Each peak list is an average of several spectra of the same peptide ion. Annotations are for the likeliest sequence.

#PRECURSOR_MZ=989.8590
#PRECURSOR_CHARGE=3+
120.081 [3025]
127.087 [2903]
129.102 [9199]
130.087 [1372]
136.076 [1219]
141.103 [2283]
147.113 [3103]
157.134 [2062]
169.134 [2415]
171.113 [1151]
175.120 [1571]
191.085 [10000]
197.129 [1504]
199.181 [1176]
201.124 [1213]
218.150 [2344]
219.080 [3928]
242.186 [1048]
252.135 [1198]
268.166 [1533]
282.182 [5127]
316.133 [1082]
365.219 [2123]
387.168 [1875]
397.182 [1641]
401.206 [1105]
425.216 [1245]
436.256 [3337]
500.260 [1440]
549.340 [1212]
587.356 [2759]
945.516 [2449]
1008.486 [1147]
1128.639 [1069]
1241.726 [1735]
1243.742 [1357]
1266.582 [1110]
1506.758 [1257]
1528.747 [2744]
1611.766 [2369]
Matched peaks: 147.11 = y1, 218.15 = y2, 365.22 = y3, 436.26 = y4, 549.34 = y5, 945.52 = y9, 1528.75 = y14, 219.08 = b2, 316.13 = b3, 387.17 = b4, 129.10 = y1-18, 130.09 = y1-17, 201.12 = y2-17, 252.14 = b3-64, 191.09 = a2, 242.19 = internal IK, 282.18 = internal PAL, 397.18 = internal PNNA, 120.08 = imm F
Call: M(ox)APALLTGNTIVIKPSEFTPNNAIAFAK and a sodium ion in place of a proton (+21.982 Da), position not fixed by the fragments 0.90
Protein match: Lactaldehyde dehydrogenase (aldA, P25553) | Organism: Escherichia coli

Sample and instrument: The sample material stems from Escherichia coli. The fragments were produced by HCD.